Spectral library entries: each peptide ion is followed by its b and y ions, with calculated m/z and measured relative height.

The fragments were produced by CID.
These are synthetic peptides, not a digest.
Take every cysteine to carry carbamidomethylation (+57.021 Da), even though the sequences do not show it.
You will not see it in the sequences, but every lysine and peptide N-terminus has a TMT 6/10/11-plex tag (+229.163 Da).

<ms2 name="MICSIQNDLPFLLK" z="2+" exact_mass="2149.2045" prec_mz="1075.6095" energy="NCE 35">
<mz_array>1191.5699 846.5651 959.6491 1304.6541 834.4415 962.5001 721.3574 376.2757 1316.7776 1188.7190 489.3598 602.4438 474.2948 634.3254 1676.9243 361.2107 1516.8937 1661.8593 1774.9434 1548.7751 1429.8616 749.5123 1790.0083 1076.5430 1401.7068</mz_array>
<intensity_array>1000 910 750 560 260 250 240 200 200 180 160 160 150 150 120 100 100 100 100 80 70 60 50 20 20</intensity_array>
<annotation>"b8" "y5" "y6" "b9" "b5" "b6" "b4" "y1" "y9" "y8" "y2" "y3" "b2" "b3" "y12" "b1" "y11" "b12" "b13" "b11" "y10" "y4" "y13" "b7" "b10"</annotation>
</ms2>

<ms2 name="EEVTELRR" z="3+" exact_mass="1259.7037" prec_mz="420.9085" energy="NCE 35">
<mz_array>222.6557 387.2350 488.2554 543.8033 175.1190 817.4141 587.3238 359.2128 451.7563 688.3715 337.7008 287.1770 331.2201 444.3041 573.3467 674.3944 930.4982 773.4628 166.1137</mz_array>
<intensity_array>1000 830 620 430 350 340 300 170 170 90 80 70 70 70 60 30 30 20 10</intensity_array>
<annotation>"y3++" "y6++" "b2" "b7++" "y1" "b5" "b3" "b1" "y7++" "b4" "y5++" "y4++" "y2" "y3" "y4" "y5" "b6" "y6" "y2++"</annotation>
</ms2>

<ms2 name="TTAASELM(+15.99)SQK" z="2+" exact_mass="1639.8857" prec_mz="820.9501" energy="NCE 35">
<mz_array>790.4144 574.3398 591.3663 903.4985 503.3027 1067.5604 376.2757 851.4858 1138.5975 738.4017 432.2656 661.3718 1050.5339 1310.6824 504.3343 1209.6346 331.2179 980.5284 1265.6245 1137.5659</mz_array>
<intensity_array>1000 340 340 300 280 260 230 230 220 210 160 160 160 160 140 140 130 100 100 60</intensity_array>
<annotation>"b6" "b4" "y3" "b7" "b3" "y7" "y1" "y5" "y8" "y4" "b2" "b5" "b8" "y10" "y2" "y9" "b1" "y6" "b10" "b9"</annotation>
</ms2>

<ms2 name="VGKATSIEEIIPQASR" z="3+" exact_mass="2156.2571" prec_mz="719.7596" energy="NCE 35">
<mz_array>743.9477 558.2994 687.4056 800.4897 1002.6348 622.8843 501.8210 915.6028 915.0201 913.5101 784.4676 1042.5527 671.3835 458.3050 992.0800 672.3619 407.7812 1242.6688 329.2386 372.2626 707.8804 1155.6368 1343.7166 913.0454 1599.9722 333.1881 461.2467 886.5094 948.5640 1244.7615 1414.7537 262.1510 279.6534 386.2601 814.5551 849.0161 1373.8041 1486.8881</mz_array>
<intensity_array>1000 930 840 710 600 370 260 260 240 220 210 200 170 150 100 90 80 60 50 50 50 50 40 30 30 20 20 20 20 20 20 10 10 10 10 10 10 10</intensity_array>
<annotation>"b10++" "y5" "b9++" "b11++" "b6" "b8++" "b6++" "b5" "y15++" "y8" "y7" "y9" "y6" "b5++" "b15++" "y12++" "b4++" "y11" "b1" "b3++" "y13++" "y10" "y12" "b13++" "b11" "y3" "y4" "y14++" "b14++" "b8" "y13" "y2" "y5++" "b2" "b4" "b12++" "b9" "b10"</annotation>
</ms2>

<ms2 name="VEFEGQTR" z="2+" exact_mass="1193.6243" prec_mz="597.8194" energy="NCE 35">
<mz_array>461.2467 734.3922 458.2812 737.3577 866.4003 919.4723 329.2386 1020.5200 605.3496 791.4137 175.1190 231.1270 276.1666 404.2252 590.2892</mz_array>
<intensity_array>1000 960 570 460 430 360 270 180 170 140 50 50 30 30 10</intensity_array>
<annotation>"y4" "b4" "b2" "y6" "y7" "b6" "b1" "b7" "b3" "b5" "y1" "y4++" "y2" "y3" "y5"</annotation>
</ms2>

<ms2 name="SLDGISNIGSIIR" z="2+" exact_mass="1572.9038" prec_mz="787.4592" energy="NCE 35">
<mz_array>1029.5778 545.3406 859.4996 715.4188 1144.6321 916.4937 772.4676 1399.7994 317.2022 430.2863 602.3347 1257.7162 1173.6312 1286.7153 658.4246 802.4508 1086.5992 972.5837 401.2871 488.3191</mz_array>
<intensity_array>1000 920 130 120 100 90 80 80 60 60 60 60 40 40 30 30 30 20 10 10</intensity_array>
<annotation>"b8" "y5" "y8" "b5" "y11" "b7" "y7" "b12" "b1" "b2" "b4" "y12" "b10" "b11" "y6" "b6" "b9" "y9" "y3" "y4"</annotation>
</ms2>

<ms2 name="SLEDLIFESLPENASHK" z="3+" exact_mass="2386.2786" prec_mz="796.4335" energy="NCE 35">
<mz_array>1011.5421 900.5240 600.3667 674.3558 787.4399 513.3347 376.2757 671.4038 1047.5924 1176.6350 1263.6670 1376.7511 606.3327 785.4467 562.8167 914.4893 857.4723 1211.6582 1124.6261 559.3289 1006.5123 1340.7008 257.1710 430.2863 1036.0491 1487.7692 1602.8464</mz_array>
<intensity_array>1000 710 200 180 160 150 140 120 90 90 90 80 60 60 50 50 40 40 30 20 20 20 10 10 10 10 10</intensity_array>
<annotation>"y7" "b6" "y3" "b4" "b5" "y2" "y1" "y4" "b7" "b8" "b9" "b10" "y9++" "y5" "y8++" "y6" "y13++" "y9" "y8" "b3" "b16++" "y10" "y2++" "b2" "y16++" "y11" "b12"</annotation>
</ms2>

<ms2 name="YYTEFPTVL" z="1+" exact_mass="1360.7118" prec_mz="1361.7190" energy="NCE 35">
<mz_array>933.4556 786.3871 1230.6244 1131.5560 657.3445 556.2969 1030.5083 393.2336</mz_array>
<intensity_array>1000 640 480 170 100 90 40 20</intensity_array>
<annotation>"b5" "b4" "b8" "b7" "b3" "b2" "b6" "b1"</annotation>
</ms2>

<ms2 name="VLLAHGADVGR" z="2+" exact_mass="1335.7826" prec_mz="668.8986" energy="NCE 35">
<mz_array>1006.5883 331.2088 1008.5585 626.4438 555.4067 503.7978 782.3904 442.3227 711.3533 329.2386 895.4744 574.2944 763.5027 553.3320 581.8427 446.2358 1162.6782 410.7657 891.5613 820.5242 1105.6567 232.1404 382.2550 504.7829 517.2729</mz_array>
<intensity_array>1000 990 490 440 420 410 390 380 340 320 310 220 190 120 120 90 70 60 60 50 40 30 30 20 20</intensity_array>
<annotation>"b8" "y3" "y10" "b4" "b3" "b8++" "y8" "b2" "y7" "b1" "y9" "y6" "b5" "b9++" "b10++" "y4" "b10" "b6++" "b7" "b6" "b9" "y2" "b5++" "y10++" "y5"</annotation>
</ms2>

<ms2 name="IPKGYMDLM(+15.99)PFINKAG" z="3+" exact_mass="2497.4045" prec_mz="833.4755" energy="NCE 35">
<mz_array>632.3622 762.4219 975.5825 688.9042 1078.5861 618.3773 731.4613 343.2543 488.2949 1235.7019 884.4825 941.0246 504.3343 574.8488 878.5297 1122.6179</mz_array>
<intensity_array>1000 905 905 571 476 238 238 190 143 143 95 95 48 48 48 48</intensity_array>
<annotation>"b7++" "b9++" "y7" "b8++" "y15++" "y4" "y5" "b1" "y7++" "y9" "b11++" "b12++" "y3" "b6++" "y6" "y8"</annotation>
</ms2>

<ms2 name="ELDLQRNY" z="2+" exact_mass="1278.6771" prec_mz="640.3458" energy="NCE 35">
<mz_array>587.3238 693.3679 549.8089 492.7874 359.2128 700.4079 828.4664 921.4789 472.2969 808.3948 452.2252 296.1241 580.2838</mz_array>
<intensity_array>1000 800 330 310 110 100 90 90 80 50 30 20 20</intensity_array>
<annotation>"b3" "y5" "b7++" "b6++" "b1" "b4" "b5" "y7" "b2" "y6" "y3" "y2" "y4"</annotation>
</ms2>

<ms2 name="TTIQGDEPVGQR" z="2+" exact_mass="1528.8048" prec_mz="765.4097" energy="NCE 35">
<mz_array>845.4566 685.3628 556.3202 974.4992 673.4082 545.3496 857.4112 985.4697 1199.6014 432.2656 1170.6204 1098.5538 331.2179 1355.7004 303.1775 360.1990 730.4297 343.1850 800.3897 1227.6418 1071.5520</mz_array>
<intensity_array>1000 880 530 380 140 110 110 110 100 90 90 70 60 50 30 30 30 20 20 20 10</intensity_array>
<annotation>"b6" "y6" "y5" "b7" "b4" "b3" "y8" "y9" "y11" "b2" "b9" "y10" "b1" "b11" "y2" "y3" "b5" "y6++" "y7" "b10" "b8"</annotation>
</ms2>

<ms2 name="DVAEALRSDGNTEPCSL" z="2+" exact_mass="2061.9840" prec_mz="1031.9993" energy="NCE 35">
<mz_array>794.3942 1186.6266 1587.7812 476.2173 966.4520 593.8169 922.9359 345.1971 644.3453 715.3824 842.9206 1419.6533 877.3720 1718.8014 984.5676 828.4664 1619.7330 444.2656 1235.5321 1348.6162 515.3027 859.9044 1548.6959 729.8729 679.3491 1243.6479 1357.6909 1458.7386 1071.5996 992.3989 379.1646 618.2697 706.3076 1079.4310 605.2599 710.3303 820.3505</mz_array>
<intensity_array>1000 970 770 490 460 310 290 280 250 220 210 210 190 170 150 140 120 110 110 110 100 100 90 80 70 70 70 70 60 50 30 20 20 20 10 10 10</intensity_array>
<annotation>"b13++" "b9" "b13" "y4" "b16++" "b9++" "b15++" "b1" "b4" "b5" "b14++" "y13" "y8" "y16" "b7" "b6" "y15" "b2" "y11" "y12" "b3" "y16++" "y14" "b12++" "b11++" "b10" "b11" "b12" "b8" "y9" "y3" "y11++" "y6" "y10" "y5" "y13++" "y7"</annotation>
</ms2>

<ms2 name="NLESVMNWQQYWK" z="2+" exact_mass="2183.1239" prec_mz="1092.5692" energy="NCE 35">
<mz_array>1412.6982 1017.5236 586.3398 772.4402 1281.6577 673.3718 562.3550 725.4184 903.4807 1598.7987 853.4769 981.5355 1167.6149 1203.6029 376.2757 1331.6615 1459.7201 1622.7834 457.2972 344.2131 1511.7667 1727.8413 1808.8628 1840.9254 920.9663 756.3870 799.9030 864.4243</mz_array>
<intensity_array>1000 750 740 710 700 690 660 640 600 550 530 520 490 460 410 370 370 360 300 220 210 200 200 110 30 20 10 10</intensity_array>
<annotation>"y8" "b7" "b3" "b5" "y7" "b4" "y2" "y3" "b6" "y10" "y4" "y5" "y6" "b8" "y1" "b9" "b10" "b11" "b2" "b1" "y9" "y11" "b12" "y12" "y12++" "y9++" "y10++" "y11++"</annotation>
</ms2>